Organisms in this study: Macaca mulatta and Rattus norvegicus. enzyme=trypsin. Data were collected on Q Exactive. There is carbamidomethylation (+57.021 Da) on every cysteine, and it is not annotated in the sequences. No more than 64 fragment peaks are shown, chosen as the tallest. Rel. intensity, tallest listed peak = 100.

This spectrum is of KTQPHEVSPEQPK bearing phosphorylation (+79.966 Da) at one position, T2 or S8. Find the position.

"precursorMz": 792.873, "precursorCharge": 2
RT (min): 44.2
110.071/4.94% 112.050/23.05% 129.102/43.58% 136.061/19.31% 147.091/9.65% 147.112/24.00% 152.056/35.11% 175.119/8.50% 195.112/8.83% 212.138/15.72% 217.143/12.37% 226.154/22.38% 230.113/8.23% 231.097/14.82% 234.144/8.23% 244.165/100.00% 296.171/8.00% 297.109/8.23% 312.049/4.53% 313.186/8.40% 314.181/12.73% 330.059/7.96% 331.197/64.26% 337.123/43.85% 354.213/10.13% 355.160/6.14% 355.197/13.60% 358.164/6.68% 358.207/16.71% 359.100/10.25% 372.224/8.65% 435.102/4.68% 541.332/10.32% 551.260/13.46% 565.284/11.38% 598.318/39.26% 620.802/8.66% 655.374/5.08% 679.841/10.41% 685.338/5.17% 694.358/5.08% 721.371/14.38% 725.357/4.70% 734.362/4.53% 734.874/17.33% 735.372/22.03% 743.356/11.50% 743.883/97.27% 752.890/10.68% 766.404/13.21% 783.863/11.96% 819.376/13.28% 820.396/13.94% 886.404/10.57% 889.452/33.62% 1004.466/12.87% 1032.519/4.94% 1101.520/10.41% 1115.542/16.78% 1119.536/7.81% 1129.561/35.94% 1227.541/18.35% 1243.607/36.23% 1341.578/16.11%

The modification must be on S8, not on T2, to fit b3 at 358.207 and y10 at 1227.541. The site is S8: KTQPHEVS(+79.97)PEQPK.

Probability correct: 99%
What each peak is: 110.071 = H immonium, 129.102 = y1-H2O, 147.112 = y1, 212.138 = b2-H2O, 226.154 = y2-H2O, 230.113 = internal TQ, 244.165 = y2, 354.213 = y3-H2O, 355.160 = internal PEQ, 355.197 = y3-NH3, 358.207 = b3, 372.224 = y3, 565.284 = y10-H3PO4²⁺, 598.318 = y5, 679.841 = y12-H3PO4²⁺, 743.883 = prec-H3PO4²⁺, 766.404 = y7-H3PO4, 783.863 = prec-H2O²⁺, 889.452 = b8-H3PO4, 1115.542 = b10-H3PO4, 1129.561 = y10-H3PO4, 1227.541 = y10, 1243.607 = b11-H3PO4, 1341.578 = b11